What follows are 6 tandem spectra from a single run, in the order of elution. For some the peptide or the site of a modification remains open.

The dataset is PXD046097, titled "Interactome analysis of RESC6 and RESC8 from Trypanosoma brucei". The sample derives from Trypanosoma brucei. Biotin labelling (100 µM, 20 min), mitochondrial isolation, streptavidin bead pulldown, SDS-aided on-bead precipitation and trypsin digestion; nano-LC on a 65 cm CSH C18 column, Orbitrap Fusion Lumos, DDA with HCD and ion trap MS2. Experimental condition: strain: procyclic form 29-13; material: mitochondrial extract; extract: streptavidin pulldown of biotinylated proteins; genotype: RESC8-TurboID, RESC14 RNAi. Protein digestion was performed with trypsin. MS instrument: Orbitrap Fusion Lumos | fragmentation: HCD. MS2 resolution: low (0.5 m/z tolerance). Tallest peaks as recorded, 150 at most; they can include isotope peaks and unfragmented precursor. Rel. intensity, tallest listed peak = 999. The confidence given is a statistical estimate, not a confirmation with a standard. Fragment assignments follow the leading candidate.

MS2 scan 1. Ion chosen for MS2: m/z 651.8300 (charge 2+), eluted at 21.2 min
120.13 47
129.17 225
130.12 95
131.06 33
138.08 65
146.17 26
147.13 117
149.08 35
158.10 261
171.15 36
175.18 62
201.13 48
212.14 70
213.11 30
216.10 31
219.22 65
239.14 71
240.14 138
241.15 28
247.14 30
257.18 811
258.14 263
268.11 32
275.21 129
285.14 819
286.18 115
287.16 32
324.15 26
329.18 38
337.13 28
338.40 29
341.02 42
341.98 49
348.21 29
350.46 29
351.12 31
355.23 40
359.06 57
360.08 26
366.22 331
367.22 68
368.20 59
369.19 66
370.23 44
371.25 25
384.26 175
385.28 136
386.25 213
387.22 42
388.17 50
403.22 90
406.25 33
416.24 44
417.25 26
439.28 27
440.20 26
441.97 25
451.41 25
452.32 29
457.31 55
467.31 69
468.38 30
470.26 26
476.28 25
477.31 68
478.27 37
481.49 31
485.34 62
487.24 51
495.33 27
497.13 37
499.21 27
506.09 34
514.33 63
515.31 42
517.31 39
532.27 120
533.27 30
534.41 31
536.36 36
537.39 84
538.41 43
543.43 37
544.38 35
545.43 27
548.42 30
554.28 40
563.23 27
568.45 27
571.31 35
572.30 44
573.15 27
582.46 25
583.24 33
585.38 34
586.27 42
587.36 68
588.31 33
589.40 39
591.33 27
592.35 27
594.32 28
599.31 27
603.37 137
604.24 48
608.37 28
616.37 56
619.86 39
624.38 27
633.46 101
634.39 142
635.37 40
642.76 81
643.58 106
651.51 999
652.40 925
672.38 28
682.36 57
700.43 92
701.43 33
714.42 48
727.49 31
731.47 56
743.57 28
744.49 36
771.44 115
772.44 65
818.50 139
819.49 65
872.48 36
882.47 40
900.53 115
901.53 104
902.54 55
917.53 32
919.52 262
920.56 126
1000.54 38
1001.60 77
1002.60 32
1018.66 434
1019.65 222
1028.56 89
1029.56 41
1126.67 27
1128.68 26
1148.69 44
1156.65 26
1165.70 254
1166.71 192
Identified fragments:
ion	m/z
F immonium	120.13
y(1)-18	129.17
y(1)	147.13
a(2)	257.18
y(2)	275.21
b(2)	285.14
b(3)-18 or y(6)^2	366.22
b(3)	384.26
y(3)-17 or b(7)^2	386.25
y(3)	403.22
a(4)	457.31
b(4)-18	467.31
b(4)-18 M+1	468.38
b(4)	485.34
y(4)-18	514.33
y(4)	532.27
y(4) M+1	533.27
b(5)-18	554.28
b(5)	572.30
y(5)-18	585.38
y(5)	603.37
y(5) M+1	604.24
parent-18^2	642.76
b(6)-18	682.36
b(6)	700.43
b(6) M+1	701.43
y(6)-17	714.42
y(6)	731.47
b(7)	771.44
b(7) M+1	772.44
y(7)	818.50
y(7) M+1	819.49
b(8)-18	882.47
b(8)	900.53
y(8)	919.52
y(8) M+1	920.56
y(9)-17	1001.60
y(9)-17 M+1	1002.60
y(9)	1018.66
y(9) M+1	1019.65
b(9)	1028.56
b(9) M+1	1029.56
b(10)	1156.65
y(10)	1165.70
y(10) M+1	1166.71
Proposed sequence: HFVTSQAEQQK
Probability correct: 99%
Molecular formula: C56H87N17O19
Calculated mass: 1301.6364 Da
Species: Trypanosoma brucei

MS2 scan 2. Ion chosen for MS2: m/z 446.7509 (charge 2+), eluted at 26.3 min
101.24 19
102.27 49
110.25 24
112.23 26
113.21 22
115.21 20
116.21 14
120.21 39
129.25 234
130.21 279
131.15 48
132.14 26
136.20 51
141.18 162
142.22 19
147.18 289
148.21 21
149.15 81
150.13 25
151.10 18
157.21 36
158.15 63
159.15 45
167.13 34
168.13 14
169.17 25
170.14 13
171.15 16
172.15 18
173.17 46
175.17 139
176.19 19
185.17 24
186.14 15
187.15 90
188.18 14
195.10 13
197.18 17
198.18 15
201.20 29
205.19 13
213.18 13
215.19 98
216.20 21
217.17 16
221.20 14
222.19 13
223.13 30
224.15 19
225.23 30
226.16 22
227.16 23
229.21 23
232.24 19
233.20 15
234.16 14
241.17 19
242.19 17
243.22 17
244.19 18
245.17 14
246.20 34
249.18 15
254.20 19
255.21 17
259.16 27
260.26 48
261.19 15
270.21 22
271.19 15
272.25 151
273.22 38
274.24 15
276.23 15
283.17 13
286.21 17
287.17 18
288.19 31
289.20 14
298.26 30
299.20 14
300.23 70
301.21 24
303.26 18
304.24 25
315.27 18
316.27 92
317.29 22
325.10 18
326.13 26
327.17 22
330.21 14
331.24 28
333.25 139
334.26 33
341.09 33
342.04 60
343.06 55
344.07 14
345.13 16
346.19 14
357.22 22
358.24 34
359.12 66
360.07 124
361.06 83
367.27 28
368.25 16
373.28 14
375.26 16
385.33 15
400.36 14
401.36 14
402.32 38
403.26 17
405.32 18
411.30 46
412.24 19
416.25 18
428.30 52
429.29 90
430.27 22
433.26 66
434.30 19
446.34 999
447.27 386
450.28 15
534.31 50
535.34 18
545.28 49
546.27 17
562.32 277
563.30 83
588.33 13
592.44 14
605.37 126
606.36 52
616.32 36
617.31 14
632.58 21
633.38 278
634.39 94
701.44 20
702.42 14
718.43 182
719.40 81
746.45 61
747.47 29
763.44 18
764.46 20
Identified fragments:
ion	m/z
F immonium	120.21
y(1)	147.18
a(2)	173.17
b(2)	201.20
y(2)	260.26
b(3)-18	330.21
y(3)	416.25
y(4)	545.28
y(4) M+1	546.27
b(5)-17	616.32
b(5)-17 M+1	617.31
b(5)	633.38
b(5) M+1	634.39
y(6)	763.44
Proposed sequence: EAFERLK
Probability correct: 60%
Alternative assignments: RFEEALK (10%)
Different peptides fit this precursor.

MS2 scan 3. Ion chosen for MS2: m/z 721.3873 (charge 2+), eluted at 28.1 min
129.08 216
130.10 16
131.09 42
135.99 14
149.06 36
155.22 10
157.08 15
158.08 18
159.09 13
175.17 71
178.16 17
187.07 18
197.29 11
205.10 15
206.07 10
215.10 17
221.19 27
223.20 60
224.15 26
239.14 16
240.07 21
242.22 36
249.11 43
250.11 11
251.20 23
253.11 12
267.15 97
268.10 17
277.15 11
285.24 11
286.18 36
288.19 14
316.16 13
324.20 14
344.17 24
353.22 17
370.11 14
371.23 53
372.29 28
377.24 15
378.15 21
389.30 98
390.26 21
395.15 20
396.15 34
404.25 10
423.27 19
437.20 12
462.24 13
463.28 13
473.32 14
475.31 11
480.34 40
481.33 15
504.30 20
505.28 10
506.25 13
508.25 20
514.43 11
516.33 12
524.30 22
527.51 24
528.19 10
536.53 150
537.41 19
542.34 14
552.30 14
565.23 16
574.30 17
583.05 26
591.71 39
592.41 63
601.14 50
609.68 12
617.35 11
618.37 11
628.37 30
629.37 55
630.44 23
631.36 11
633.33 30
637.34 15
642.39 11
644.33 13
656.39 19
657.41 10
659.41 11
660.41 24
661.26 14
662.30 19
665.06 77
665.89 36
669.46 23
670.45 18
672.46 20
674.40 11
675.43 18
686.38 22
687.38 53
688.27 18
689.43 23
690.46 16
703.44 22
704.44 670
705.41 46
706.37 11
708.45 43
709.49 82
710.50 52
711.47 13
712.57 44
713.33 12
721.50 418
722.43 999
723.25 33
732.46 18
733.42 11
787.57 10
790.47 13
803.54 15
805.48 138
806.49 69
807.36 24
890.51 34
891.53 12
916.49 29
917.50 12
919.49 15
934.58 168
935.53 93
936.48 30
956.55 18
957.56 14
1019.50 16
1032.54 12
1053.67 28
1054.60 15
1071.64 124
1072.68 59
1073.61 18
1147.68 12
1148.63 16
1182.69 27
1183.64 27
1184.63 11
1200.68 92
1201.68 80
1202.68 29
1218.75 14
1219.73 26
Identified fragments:
ion	m/z
y(1)	175.17
b(2)	242.22
y(2)	288.19
b(3)-18	353.22
b(3)	371.23
y(3)	389.30
y(3) M+1	390.26
a(4)	480.34
y(4)	504.30
b(4)	508.25
y(9)^2	536.53
b(5)	637.34
y(11)^2	665.06
y(6)-18	686.38
y(6)-17	687.38
y(6)-17 M+1	688.27
y(6)	704.44
y(6) M+1	705.41
y(7)	805.48
y(7) M+1	806.49
y(8)-18	916.49
y(8)	934.58
y(8) M+1	935.53
y(9)	1071.64
y(9) M+1	1072.68
y(10)-18	1182.69
y(10)	1200.68
y(10) M+1	1201.68
Proposed sequence: LKEHETSLDTLR
Probability correct: 99%
Molecular formula: C61H104N18O22
Calculated mass: 1440.7573 Da
Species: Trypanosoma brucei

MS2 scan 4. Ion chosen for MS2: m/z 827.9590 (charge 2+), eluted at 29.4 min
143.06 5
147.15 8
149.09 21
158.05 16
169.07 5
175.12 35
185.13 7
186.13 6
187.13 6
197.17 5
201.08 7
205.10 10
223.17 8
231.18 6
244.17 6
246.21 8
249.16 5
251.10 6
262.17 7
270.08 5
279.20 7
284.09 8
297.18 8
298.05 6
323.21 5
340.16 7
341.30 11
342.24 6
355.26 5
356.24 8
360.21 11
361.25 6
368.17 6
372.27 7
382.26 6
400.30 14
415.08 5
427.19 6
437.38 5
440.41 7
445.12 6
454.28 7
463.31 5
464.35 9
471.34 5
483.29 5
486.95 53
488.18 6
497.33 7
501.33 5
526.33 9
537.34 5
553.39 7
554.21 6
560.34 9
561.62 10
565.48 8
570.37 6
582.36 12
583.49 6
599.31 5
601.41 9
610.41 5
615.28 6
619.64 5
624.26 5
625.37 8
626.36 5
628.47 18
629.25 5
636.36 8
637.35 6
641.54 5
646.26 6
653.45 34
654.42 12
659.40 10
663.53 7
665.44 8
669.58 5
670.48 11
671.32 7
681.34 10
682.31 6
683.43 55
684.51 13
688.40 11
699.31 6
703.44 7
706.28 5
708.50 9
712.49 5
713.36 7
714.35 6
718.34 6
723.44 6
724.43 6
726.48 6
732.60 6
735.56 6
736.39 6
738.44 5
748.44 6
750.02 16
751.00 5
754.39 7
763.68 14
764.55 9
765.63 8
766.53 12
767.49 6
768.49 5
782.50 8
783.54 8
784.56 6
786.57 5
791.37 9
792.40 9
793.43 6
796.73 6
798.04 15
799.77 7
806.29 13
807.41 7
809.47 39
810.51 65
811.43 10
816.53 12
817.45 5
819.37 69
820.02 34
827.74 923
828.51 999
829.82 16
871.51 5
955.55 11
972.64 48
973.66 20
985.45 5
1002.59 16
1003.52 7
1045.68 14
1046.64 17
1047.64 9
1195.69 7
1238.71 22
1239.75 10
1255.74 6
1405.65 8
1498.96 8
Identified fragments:
ion	m/z
b(2)-17	169.07
y(1)	175.12
b(2)	186.13
b(3)-17	270.08
y(3)	360.21
a(4)	372.27
b(4)-18	382.26
b(4)	400.30
y(8)^2	486.95
b(5)	497.33
y(11)^2	628.47
y(6)-17	636.36
y(6)	653.45
y(6) M+1	654.42
b(7)-18	665.44
b(7)	683.43
b(7) M+1	684.51
b(13)^2	712.49
y(13)^2	735.56
y(7)	809.47
parent-18^2	819.37
y(8)-17	955.55
y(8)	972.64
y(8) M+1	973.66
b(9)-17	985.45
b(9)	1002.59
b(9) M+1	1003.52
y(11)-17	1238.71
y(11)-17 M+1	1239.75
y(11)	1255.74
Proposed sequence: KGTLPADYRPPVQGR
Probability correct: 99%
Molecular formula: C73H119N23O21
Calculated mass: 1653.8951 Da
Species: Trypanosoma brucei

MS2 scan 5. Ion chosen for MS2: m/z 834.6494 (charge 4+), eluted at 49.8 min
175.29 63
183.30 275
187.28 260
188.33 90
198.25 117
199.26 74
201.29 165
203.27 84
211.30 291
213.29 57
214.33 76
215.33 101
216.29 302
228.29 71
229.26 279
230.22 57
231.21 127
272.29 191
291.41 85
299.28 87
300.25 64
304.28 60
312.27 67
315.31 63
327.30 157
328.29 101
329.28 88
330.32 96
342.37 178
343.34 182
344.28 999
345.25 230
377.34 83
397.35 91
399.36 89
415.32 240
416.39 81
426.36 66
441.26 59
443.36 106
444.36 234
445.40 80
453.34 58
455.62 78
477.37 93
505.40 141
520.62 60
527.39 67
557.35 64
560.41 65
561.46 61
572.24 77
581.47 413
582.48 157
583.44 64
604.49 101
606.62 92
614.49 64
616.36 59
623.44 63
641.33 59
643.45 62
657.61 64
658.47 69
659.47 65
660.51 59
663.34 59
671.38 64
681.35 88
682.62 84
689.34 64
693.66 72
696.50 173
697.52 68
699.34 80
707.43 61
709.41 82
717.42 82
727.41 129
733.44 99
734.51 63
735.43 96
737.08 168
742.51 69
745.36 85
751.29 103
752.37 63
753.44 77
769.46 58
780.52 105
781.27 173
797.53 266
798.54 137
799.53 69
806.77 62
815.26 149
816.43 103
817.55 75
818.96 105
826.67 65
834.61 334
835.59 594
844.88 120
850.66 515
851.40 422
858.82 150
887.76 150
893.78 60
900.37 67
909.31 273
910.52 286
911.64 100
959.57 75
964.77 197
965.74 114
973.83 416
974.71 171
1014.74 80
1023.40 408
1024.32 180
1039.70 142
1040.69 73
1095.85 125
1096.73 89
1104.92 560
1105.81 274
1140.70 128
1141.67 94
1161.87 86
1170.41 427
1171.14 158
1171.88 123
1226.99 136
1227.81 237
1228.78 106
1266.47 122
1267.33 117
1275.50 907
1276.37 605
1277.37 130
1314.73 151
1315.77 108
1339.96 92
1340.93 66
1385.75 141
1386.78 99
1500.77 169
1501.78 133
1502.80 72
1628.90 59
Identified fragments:
ion	m/z
y(1)	175.29
a(2)	201.29
b(2)	229.26
y(2)	272.29
y(5)^2	291.41
y(3)	343.34
b(3)	344.28
y(7)^2	399.36
a(4)	415.32
b(4)	443.36
y(4)	444.36
y(4) M+1	445.40
b(5)	557.35
y(5)	581.47
y(5) M+1	582.48
y(11)^2	614.49
b(6)-17	641.33
b(6)	658.47
y(6)	696.50
y(6) M+1	697.52
b(7)-18	769.46
y(7)-17 or y(21)^3	780.52
y(7)	797.53
y(7) M+1	798.54
y(15)^2	815.26
y(23)^3	850.66
y(16)^2	858.82
y(17)^2	909.31
y(8)	910.52
y(8) M+1	911.64
y(18)^2	973.83
y(19)^2	1023.40
y(9)	1039.70
y(9) M+1	1040.69
y(20)^2	1104.92
y(10)	1140.70
y(10) M+1	1141.67
y(21)^2	1170.41
y(22)^2	1226.99
y(11)	1227.81
y(11) M+1	1228.78
y(23)^2	1275.50
y(12)	1314.73
y(12) M+1	1315.77
y(24)^2	1339.96
y(13)	1385.75
y(13) M+1	1386.78
y(14)	1500.77
y(15)	1628.90
Proposed sequence: LDDVNTEPLMYVETSKDASSTELTDHTAPR
Probability correct: 99%
Molecular formula: C140H223N37O55S
Calculated mass: 3334.5511 Da
Species: Trypanosoma brucei

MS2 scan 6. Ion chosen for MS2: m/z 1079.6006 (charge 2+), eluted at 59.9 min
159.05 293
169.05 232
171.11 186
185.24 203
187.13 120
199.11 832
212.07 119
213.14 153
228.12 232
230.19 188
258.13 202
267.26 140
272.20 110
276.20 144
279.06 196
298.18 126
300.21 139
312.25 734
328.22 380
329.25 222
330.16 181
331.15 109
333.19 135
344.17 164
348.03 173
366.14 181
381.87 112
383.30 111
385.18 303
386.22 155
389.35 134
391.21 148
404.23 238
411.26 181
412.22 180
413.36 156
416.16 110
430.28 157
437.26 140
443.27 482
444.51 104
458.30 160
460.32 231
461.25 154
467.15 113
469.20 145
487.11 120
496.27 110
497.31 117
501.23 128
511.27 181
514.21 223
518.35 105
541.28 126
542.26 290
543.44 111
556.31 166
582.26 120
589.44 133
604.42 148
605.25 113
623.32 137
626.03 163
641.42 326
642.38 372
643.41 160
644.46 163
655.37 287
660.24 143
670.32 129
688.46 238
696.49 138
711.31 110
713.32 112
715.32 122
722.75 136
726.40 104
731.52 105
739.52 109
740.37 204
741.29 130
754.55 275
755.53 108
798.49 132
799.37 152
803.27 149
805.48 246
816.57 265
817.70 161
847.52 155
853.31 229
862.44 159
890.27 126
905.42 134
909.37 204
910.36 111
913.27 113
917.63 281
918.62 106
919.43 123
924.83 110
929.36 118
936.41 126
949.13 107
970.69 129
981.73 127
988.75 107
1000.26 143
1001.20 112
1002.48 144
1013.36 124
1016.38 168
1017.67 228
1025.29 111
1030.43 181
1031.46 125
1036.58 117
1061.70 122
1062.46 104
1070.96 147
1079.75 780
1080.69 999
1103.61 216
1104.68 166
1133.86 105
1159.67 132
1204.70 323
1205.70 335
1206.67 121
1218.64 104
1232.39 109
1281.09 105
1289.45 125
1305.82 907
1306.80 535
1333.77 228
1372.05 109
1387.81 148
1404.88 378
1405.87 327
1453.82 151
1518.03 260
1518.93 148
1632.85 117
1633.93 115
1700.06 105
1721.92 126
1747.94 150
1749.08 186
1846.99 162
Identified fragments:
ion	m/z
b(2)	199.11
y(2)	276.20
b(3)	312.25
y(3)	389.35
b(4)	411.26
y(4)	460.32
y(5)	589.44
b(6)-18	623.32
b(6)	641.42
y(6)	688.46
b(7)	754.55
b(7) M+1	755.53
y(7)	816.57
y(7) M+1	817.70
y(8)	917.63
y(8) M+1	918.62
parent-18^2	1070.96
y(10)	1103.61
y(10) M+1	1104.68
y(11)	1204.70
y(12)	1305.82
y(12) M+1	1306.80
y(13)-17	1387.81
y(13)	1404.88
y(13) M+1	1405.87
b(14)-17	1453.82
y(14)	1518.03
y(14) M+1	1518.93
y(15)	1632.85
y(15) M+1	1633.93
y(16)	1747.94
y(16) M+1	1749.08
y(17)	1846.99
Proposed sequence: VVIVDDLVTTGETKVEAIEK
Probability correct: 99%
Molecular formula: C95H164N22O34
Calculated mass: 2157.1780 Da
Species: Trypanosoma brucei